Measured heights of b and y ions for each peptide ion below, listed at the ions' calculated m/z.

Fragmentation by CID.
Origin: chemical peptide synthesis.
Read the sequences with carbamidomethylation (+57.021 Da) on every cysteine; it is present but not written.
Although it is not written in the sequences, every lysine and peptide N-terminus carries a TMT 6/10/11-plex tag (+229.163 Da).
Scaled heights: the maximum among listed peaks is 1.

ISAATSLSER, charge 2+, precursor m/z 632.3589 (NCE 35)
304.1616   0.02 [y2]
343.2543   0.34 [b1]
391.1936   0.03 [y3]
430.2863   0.16 [b2]
501.3234   0.17 [b3]
504.2776   0.05 [y4]
572.3605   0.21 [b4]
591.3097   0.07 [y5]
673.4082   0.16 [b5]
692.3574   0.13 [y6]
760.4402   0.21 [b6]
763.3945   0.18 [y7]
834.4316   0.17 [y8]
873.5243   0.17 [b7]
921.4636   1.00 [y9]
960.5563   0.15 [b8]
1089.5989   0.30 [b9]

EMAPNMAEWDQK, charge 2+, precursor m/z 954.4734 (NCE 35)
359.2128   0.35 [b1]
376.2757   0.09 [y1]
490.2533   0.47 [b2]
503.2638   0.03 [y6^2]
504.3343   0.79 [y2]
561.2904   0.56 [b3]
619.3613   0.13 [y3]
658.3431   0.02 [b4]
674.3318   0.06 [y9^2]
772.3861   0.12 [b5]
805.4406   0.36 [y4]
903.4266   0.18 [b6]
934.4832   0.18 [y5]
974.4637   0.13 [b7]
1005.5203   0.21 [y6]
1103.5062   0.29 [b8]
1136.5608   0.10 [y7]
1250.6036   0.05 [y8]
1289.5856   0.08 [b9]
1347.6565   1.00 [y9]
1404.6125   0.75 [b10]
1418.6936   0.21 [y10]
1532.6711   0.08 [b11]
1549.7340   0.17 [y11]

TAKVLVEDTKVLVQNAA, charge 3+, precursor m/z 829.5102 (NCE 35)
380.2601   0.04 [b3^2]
403.1936   0.02 [y4]
429.7943   0.08 [b4^2]
486.3363   0.17 [b5^2]
502.2620   0.02 [y5]
535.8705   0.15 [b6^2]
600.3918   0.12 [b7^2]
615.3461   0.04 [y6]
657.9053   0.44 [b8^2]
708.4291   0.04 [b9^2]
887.0581   0.19 [b10^2]
936.5923   0.46 [b11^2]
971.6653   0.04 [b5]
993.1343   0.83 [b12^2]
1042.6686   1.00 [b13^2]
1070.7338   0.02 [b6]
1071.6724   0.02 [y8]
1106.6979   0.29 [b14^2]
1163.7192   0.02 [b15^2]
1172.7201   0.08 [y9]
1287.7469   0.02 [y10]
1314.8033   0.04 [b8]
1416.7896   0.02 [y11]

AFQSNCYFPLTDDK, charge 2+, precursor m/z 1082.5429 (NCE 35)
376.2757   0.41 [y1]
448.2757   0.07 [b2]
491.3027   0.30 [y2]
576.3343   0.14 [b3]
606.3297   0.12 [y3]
663.3663   0.11 [b4]
707.3773   0.12 [y4]
751.3633   0.01 [y10^2]
777.4092   0.12 [b5]
794.8794   0.03 [y11^2]
820.4614   0.05 [y5]
917.5141   1.00 [y6]
937.4399   0.18 [b6]
1064.5825   0.40 [y7]
1100.5033   0.28 [b7]
1227.6459   0.14 [y8]
1247.5717   0.68 [b8]
1344.6244   0.02 [b9]
1387.6765   0.10 [y9]
1457.7085   0.08 [b10]
1501.7195   0.06 [y10]
1558.7562   0.04 [b11]
1588.7515   0.12 [y11]
1673.7831   0.23 [b12]
1716.8101   0.03 [y12]
1788.8101   0.30 [b13]
1863.8784   0.04 [y13]

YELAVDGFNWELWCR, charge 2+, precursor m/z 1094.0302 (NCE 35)
393.2336   0.06 [b1]
521.2289   0.04 [y3]
522.2761   0.27 [b2]
634.3130   0.12 [y4]
635.3602   0.24 [b3]
706.3973   0.29 [b4]
763.3556   0.04 [y5]
805.4657   0.18 [b5]
920.4927   0.83 [b6]
949.4349   0.07 [y6]
977.5141   0.05 [b7]
1063.4778   0.07 [y7]
1124.5825   0.05 [b8]
1210.5463   0.05 [y8]
1238.6255   0.08 [b9]
1267.5677   1.00 [y9]
1382.5946   0.24 [y10]
1424.7048   0.03 [b10]
1481.6631   0.15 [y11]
1552.7002   0.15 [y12]
1553.7474   0.18 [b11]
1665.7842   0.10 [y13]
1666.8314   0.13 [b12]
1794.8268   0.06 [y14]
1852.9108   0.01 [b13]

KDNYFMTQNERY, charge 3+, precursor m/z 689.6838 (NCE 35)
294.2177   0.05 [b1^2]
338.1823   0.09 [y2]
351.7312   0.61 [b2^2]
355.1668   0.02 [y5^2]
405.6907   0.04 [y6^2]
408.7526   0.19 [b3^2]
467.2249   0.05 [y3]
471.2109   0.02 [y7^2]
490.2843   0.26 [b4^2]
544.7451   0.07 [y8^2]
563.8185   0.32 [b5^2]
581.2678   0.16 [y4]
587.4281   0.40 [b1]
626.2768   0.14 [y9^2]
629.3387   1.00 [b6^2]
679.8625   0.12 [b7^2]
683.2982   0.04 [y10^2]
702.4550   0.05 [b2]
709.3264   0.07 [y5]
740.8117   0.05 [y11^2]
743.8918   0.16 [b8^2]
800.9133   0.21 [b9^2]
810.3741   0.21 [y6]
816.4980   0.07 [b3]
865.4346   0.33 [b10^2]
941.4146   0.14 [y7]
943.4852   0.19 [b11^2]
979.5613   0.04 [b4]
1088.4829   0.11 [y8]
1251.5463   0.04 [y9]
1365.5892   0.14 [y10]

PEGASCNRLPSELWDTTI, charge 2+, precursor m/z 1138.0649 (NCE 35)
456.2656   0.06 [b2]
513.2870   0.03 [b3]
584.3242   0.05 [b4]
607.8111   0.03 [b9^2]
671.3562   0.03 [b5]
699.8535   0.04 [b11^2]
748.3876   0.03 [y6]
764.3748   0.23 [b12^2]
820.9168   0.12 [b13^2]
831.3868   0.06 [b6]
846.4065   0.01 [y14^2]
877.4302   0.04 [y7]
910.4358   0.03 [y16^2]
913.9565   0.10 [b14^2]
945.4297   0.10 [b7]
964.4622   0.01 [y8]
971.4700   1.00 [b15^2]
974.9571   0.03 [y17^2]
1021.9938   0.21 [b16^2]
1061.5150   0.09 [y9]
1072.5176   0.30 [b17^2]
1101.5309   0.13 [b8]
1174.5990   0.01 [y10]
1214.6149   0.10 [b9]
1330.7002   0.03 [y11]
1444.7430   0.03 [y12]
1527.7423   0.04 [b12]
1604.7737   0.01 [y13]
1640.8264   0.04 [b13]
1691.8058   0.03 [y14]
1819.8644   0.05 [y16]

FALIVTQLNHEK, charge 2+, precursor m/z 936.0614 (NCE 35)
376.2757   0.89 [y1]
377.2386   0.43 [b1]
448.2757   0.52 [b2]
499.2850   0.05 [y6^2]
505.3183   0.27 [y2]
549.8089   0.05 [y7^2]
561.3598   0.98 [b3]
599.3431   0.09 [y8^2]
642.3773   0.34 [y3]
655.8851   0.07 [y9^2]
674.4438   1.00 [b4]
683.9059   0.11 [b10^2]
712.4271   0.05 [y10^2]
747.9457   0.20 [y11^2]
748.4271   0.23 [b11^2]
756.4202   0.57 [y4]
773.5123   0.80 [b5]
869.5042   0.66 [y5]
874.5599   0.48 [b6]
997.5628   0.32 [y6]
1002.6185   0.32 [b7]
1098.6105   0.86 [y7]
1115.7026   0.32 [b8]
1197.6790   0.93 [y8]
1229.7455   0.20 [b9]
1310.7629   0.45 [y9]
1366.8044   0.18 [b10]
1423.8470   0.25 [y10]
1494.8842   0.36 [y11]
1495.8470   0.39 [b11]

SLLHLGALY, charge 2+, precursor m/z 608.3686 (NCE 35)
295.1652   0.02 [y2]
340.7183   0.13 [b4^2]
397.2603   0.07 [b5^2]
425.7710   0.28 [b6^2]
461.2896   1.00 [b7^2]
517.8316   0.50 [b8^2]
536.3079   0.03 [y5]
543.3704   0.07 [b3]
673.3668   0.02 [y6]
680.4293   0.11 [b4]
793.5134   0.05 [b5]
850.5348   0.01 [b6]
921.5719   0.01 [b7]

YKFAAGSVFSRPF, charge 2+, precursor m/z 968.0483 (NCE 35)
393.2336   0.03 [b1]
506.2722   0.04 [y4]
548.8314   0.04 [b6^2]
592.3474   0.18 [b7^2]
641.8817   0.11 [b8^2]
653.3406   0.05 [y5]
715.4158   0.19 [b9^2]
750.4915   0.19 [b2]
752.4090   0.03 [y6]
758.9318   0.09 [b10^2]
771.9351   0.12 [y12^2]
836.9824   1.00 [b11^2]
839.4410   0.04 [y7]
885.5088   0.16 [b12^2]
896.4625   0.15 [y8]
897.5599   0.17 [b3]
968.5970   0.01 [b4]
1038.5367   0.15 [y10]
1039.6340   0.14 [b5]
1096.6555   0.03 [b6]
1183.6876   0.07 [b7]
1185.6051   0.19 [y11]
1282.7560   0.08 [b8]
1429.8243   0.08 [b9]
1516.8564   0.04 [b10]
1542.8630   0.09 [y12]